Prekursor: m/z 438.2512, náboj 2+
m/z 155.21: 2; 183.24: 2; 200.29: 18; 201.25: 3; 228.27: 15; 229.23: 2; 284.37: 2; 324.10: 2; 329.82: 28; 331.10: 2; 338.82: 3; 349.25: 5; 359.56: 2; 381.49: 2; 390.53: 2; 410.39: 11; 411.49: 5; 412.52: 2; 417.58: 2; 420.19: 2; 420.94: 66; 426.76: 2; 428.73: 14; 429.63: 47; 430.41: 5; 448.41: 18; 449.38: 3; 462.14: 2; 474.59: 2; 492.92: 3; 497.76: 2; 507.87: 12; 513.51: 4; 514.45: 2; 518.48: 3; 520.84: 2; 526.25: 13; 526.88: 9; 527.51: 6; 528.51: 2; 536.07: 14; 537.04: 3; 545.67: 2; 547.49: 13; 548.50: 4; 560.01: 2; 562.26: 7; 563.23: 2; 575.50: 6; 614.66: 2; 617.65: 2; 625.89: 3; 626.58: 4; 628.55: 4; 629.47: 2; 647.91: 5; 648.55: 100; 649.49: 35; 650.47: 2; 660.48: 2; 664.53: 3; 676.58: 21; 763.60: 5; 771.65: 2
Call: NITVVSSR 0.99
Modifications: none
Molecular formula: C36H66N12O13
Calculated monoisotopic mass: 874.4872 Da
Error: +0.7 ppm
Bonds covered: 4 of 7
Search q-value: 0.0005
Protein match: Glyceraldehyde-3-phosphate dehydrogenase (SELMODRAFT_179517, D8SGI8)
Residues: 136-143
Protein's organism: Selaginella moellendorffii
Order taken from the database: N1-I2, S6-R8
Fragment matches: y(3) 349.25, y(4) 448.41, y(5) 547.49, y(6) 648.55, b(2) 228.27, b(5) 527.51, b(4)-H2O 410.39, a(2) 200.29, precursor-H2O^2 429.63, y(4) isotope 449.38, b(5) isotope 528.51, y(5) isotope 548.50, y(6) isotope 649.49

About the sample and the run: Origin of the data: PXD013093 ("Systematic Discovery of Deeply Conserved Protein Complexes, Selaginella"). Sample: Selaginella moellendorffii. Sample conditions: run type: fraction series; material: green tissue; extract: native protein extract, size exclusion chromatography; fraction: SEC fraction 23. The proteins had been digested by trypsin. Spectra were acquired on Orbitrap Fusion Lumos. Low-resolution MS/MS; allow 0.5 m/z on fragment masses.